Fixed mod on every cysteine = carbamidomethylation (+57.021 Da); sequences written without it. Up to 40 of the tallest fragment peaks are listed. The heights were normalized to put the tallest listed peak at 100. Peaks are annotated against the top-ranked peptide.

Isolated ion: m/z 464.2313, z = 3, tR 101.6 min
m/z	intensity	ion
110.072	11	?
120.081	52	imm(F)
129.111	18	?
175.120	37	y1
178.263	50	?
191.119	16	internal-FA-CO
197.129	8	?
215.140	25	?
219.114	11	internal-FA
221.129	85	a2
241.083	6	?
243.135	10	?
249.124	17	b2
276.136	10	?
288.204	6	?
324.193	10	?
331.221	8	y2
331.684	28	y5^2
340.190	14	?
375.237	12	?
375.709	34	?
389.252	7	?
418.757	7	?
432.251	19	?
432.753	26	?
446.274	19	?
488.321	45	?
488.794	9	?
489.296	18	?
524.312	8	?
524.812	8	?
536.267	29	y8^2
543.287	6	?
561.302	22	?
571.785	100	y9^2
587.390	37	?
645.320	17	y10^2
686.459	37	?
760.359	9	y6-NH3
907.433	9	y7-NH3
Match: TFAFFDTTERR
Confidence: confident
Theoretical neutral mass: 1389.6677 Da
Share of listed intensity explained: 46%
Backbone bonds with an ion: 6 of 10
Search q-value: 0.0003
Likely also present: EIVVLTVR (2+, m/z 464.80): 243.14 is b2 | 375.24 is y3 | 488.32 is y4 | 587.39 is y5 | 686.46 is y6

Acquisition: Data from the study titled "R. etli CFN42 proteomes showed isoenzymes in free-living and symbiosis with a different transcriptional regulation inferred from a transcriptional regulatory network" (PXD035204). Sample origin: Rhizobium etli CFN 42. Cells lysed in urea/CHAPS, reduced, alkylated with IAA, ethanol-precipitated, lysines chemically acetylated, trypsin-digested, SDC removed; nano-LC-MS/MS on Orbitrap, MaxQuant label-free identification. Experimental condition: strain: CFN42; material: bacteroids from root nodules; setting: symbiosis with Phaseolus vulgaris; time: 18 days post-inoculation. Protein cleavage by trypsin. Spectra from LTQ, fragmentation method HCD.